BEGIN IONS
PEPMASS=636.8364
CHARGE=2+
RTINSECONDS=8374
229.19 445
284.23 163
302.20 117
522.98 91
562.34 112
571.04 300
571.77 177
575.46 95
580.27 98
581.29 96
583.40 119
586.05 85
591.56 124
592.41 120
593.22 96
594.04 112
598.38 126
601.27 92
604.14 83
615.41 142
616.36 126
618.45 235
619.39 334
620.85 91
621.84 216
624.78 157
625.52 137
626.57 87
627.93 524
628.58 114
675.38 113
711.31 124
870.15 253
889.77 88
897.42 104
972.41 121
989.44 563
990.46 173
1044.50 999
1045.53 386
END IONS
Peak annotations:
229.19: y2
284.23: b3
562.34: y5
580.27: b6-H2O
598.38: b6
627.93: prec-H2O++
675.38: y6
711.31: b7
897.42: b9
989.44: y9
990.46: y9 13C
1044.50: b10
1045.53: b10 13C
Assignment: VLAPGC[Carbamidomethyl]LDAFPL (confidence 0.90)
Elemental formula: C59H93N13O16S
Precursor error: -0.1 ppm
Share of listed intensity explained: 51%
Bond coverage: 5 of 11
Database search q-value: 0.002
Protein: Glutathione S-transferase P (GSTP1, P09211)
Position in protein: 165-176
Taxon: Homo sapiens
Observed mass: 1271.658 Da
Cleavage: one end was not made by the enzyme

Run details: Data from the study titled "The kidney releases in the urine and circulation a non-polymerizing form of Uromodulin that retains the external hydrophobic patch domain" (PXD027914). Sample origin: Homo sapiens. Sample details: method: Orbitrap Fusion Lumos, chymotrypsin digest, CID. Protein digestion was performed with chymotrypsin. MS/MS fragmentation: CID. Expect fragment mass errors of up to 0.5 m/z.